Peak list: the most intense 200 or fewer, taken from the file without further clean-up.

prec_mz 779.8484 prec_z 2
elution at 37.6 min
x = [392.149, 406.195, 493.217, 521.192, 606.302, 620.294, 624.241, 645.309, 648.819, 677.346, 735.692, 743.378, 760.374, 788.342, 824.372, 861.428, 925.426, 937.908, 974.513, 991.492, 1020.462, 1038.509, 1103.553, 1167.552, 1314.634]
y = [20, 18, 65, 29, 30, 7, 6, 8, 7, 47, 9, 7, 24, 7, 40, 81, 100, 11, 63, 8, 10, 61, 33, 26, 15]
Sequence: DEFELTM(+15.99)ALSGC(+57.02)R(+14.02)
Certainty: good, 85%
Alternatives: n/a
PTMs: oxidation on M7, carbamidomethylation on C12 and methylation on R13; Elemental formula: C64H103N17O24S2; Calculated mass: 1557.6803 Da; Precursor mass error: +1.2 ppm; Precursor neutral mass: 1557.682 Da
Peak assignments:
| m/z | ion |
|---|---|
| 392.15 | b(3) |
| 406.20 | y(3) |
| 493.22 | y(4) |
| 521.19 | b(4) |
| 606.30 | y(5) |
| 648.82 | y(11)-H2O++ |
| 677.35 | y(6) |
| 760.37 | y(7)-CH4SO |
| 824.37 | y(7) |
| 861.43 | y(8)-CH4SO |
| 925.43 | y(8) |
| 974.51 | y(9)-CH4SO |
| 1038.51 | y(9) |
| 1103.55 | y(10)-CH4SO |
| 1167.55 | y(10) |
| 1314.63 | y(11) |

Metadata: Sample organism: Arabidopsis thaliana. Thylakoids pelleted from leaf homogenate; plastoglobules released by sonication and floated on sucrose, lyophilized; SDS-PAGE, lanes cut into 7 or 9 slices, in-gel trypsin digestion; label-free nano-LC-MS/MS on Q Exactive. Recorded for this sample: strain: Col-0; time: 2.5 weeks growth; medium: soil, 16 hour photoperiod. Proteins were subjected to digestion with trypsin. Instrument: Q Exactive.